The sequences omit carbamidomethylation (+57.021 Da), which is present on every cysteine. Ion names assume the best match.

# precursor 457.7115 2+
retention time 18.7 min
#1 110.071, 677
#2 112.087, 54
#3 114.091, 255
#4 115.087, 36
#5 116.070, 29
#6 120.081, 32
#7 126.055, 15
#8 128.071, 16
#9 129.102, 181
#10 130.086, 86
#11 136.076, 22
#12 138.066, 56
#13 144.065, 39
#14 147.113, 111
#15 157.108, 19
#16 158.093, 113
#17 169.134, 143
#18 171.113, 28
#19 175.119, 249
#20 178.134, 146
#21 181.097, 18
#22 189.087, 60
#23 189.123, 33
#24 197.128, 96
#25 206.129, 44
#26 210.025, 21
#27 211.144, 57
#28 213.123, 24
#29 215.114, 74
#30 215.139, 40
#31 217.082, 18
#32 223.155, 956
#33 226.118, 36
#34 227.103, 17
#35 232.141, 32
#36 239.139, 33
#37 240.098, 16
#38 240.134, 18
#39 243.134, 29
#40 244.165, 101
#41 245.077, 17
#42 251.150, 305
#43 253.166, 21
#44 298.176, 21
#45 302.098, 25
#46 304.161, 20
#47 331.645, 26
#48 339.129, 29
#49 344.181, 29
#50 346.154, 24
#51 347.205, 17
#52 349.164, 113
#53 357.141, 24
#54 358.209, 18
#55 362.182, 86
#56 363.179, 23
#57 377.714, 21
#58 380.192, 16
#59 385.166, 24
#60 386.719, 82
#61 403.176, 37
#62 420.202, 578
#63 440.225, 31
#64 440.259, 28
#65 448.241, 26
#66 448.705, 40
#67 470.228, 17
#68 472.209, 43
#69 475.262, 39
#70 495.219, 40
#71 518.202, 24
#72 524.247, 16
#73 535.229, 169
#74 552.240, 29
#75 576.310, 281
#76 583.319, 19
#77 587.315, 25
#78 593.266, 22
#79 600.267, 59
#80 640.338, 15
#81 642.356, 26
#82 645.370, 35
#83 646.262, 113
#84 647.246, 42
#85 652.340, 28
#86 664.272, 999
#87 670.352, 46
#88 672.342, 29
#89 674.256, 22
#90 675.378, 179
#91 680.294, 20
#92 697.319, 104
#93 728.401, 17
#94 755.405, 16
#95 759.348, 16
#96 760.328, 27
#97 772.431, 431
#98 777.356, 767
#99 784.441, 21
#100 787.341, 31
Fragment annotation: 175.12 [y1], 232.14 [y2], 363.18 [y3], 420.20 [y4], 535.23 [y5], 664.27 [y6], 777.36 [y7], 251.15 [b2], 380.19 [b3], 495.22 [b4], 552.24 [b5], 157.11 [y1-H2O], 158.09 [y1-NH3], 215.11 [y2-NH3], 346.15 [y3-NH3], 403.18 [y4-NH3], 518.20 [y5-NH3], 646.26 [y6-H2O], 647.25 [y6-NH3], 759.35 [y7-H2O], 760.33 [y7-NH3], 362.18 [b3-H2O], 223.16 [a2], 524.25 [a5], 448.71 [prec-H2O++], 215.14 [internal IE-CO], 217.08 [internal ED-CO], 243.13 [internal IE], 245.08 [internal ED], 302.10 [internal EDG], 110.07 [immonium H], 112.09 [immonium R-NH3]
Assignment: HIEDGMGR (prob. 0.99)
PTMs: none
Molecular formula: C36H59N13O13S
Calculated monoisotopic mass: 913.4076 Da
Error: +0.9 ppm
Source protein: Mitofusin-1 (MFN1, Q8IWA4)
Location: 448-455
Protein's organism: Homo sapiens
Measured neutral mass: 913.408 Da

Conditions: Sample: Homo sapiens. Experimental condition: clinical group: histologically normal; time: adult; material: testis; extract: SDS-PAGE gel protein fractionation; method: gel fractionation, LTQ Orbitrap Elite; fraction: 09. The protease used was trypsin. MS/MS fragmentation: HCD.